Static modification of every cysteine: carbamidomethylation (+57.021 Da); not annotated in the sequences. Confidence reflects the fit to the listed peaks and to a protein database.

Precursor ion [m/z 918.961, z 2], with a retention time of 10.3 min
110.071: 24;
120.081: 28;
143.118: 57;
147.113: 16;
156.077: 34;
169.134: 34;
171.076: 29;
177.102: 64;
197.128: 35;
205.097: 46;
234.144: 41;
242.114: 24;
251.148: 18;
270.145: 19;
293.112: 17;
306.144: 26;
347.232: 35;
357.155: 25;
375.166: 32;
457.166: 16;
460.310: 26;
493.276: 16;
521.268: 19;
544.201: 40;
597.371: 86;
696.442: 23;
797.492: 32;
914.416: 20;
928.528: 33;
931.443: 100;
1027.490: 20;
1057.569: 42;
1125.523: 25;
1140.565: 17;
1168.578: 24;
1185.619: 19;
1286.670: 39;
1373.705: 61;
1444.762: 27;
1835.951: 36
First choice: GFTSASTQEMTVHLLSK, probability 0.99
Modifications: none | Elemental formula: C79H129N21O27S | Monoisotopic mass: 1835.9087 Da | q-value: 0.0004 | Precursor neutral mass: 1835.907 Da | Order not fixed by the main ion series: G1-F2, S4-A5
Peak assignments:
  110.071 imm. H
  120.081 imm. F
  147.113 y1+
  177.102 a2+
  205.097 b2+
  234.144 y2+
  251.148 internal HL
  306.144 b3+
  347.232 y3+
  375.166 b4-H2O+
  460.310 y4+
  597.371 y5+
  696.442 y6+
  797.492 y7+
  928.528 y8+
  1057.569 y9+
  1185.619 y10+
  1286.670 y11+
  1373.705 y12+

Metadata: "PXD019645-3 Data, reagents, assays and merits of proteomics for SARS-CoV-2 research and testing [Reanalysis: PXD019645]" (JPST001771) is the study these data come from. Recorded for this sample: material: cells. Digestion of the proteins employed trypsin. The experiment used Orbitrap Fusion Lumos as its mass spectrometer.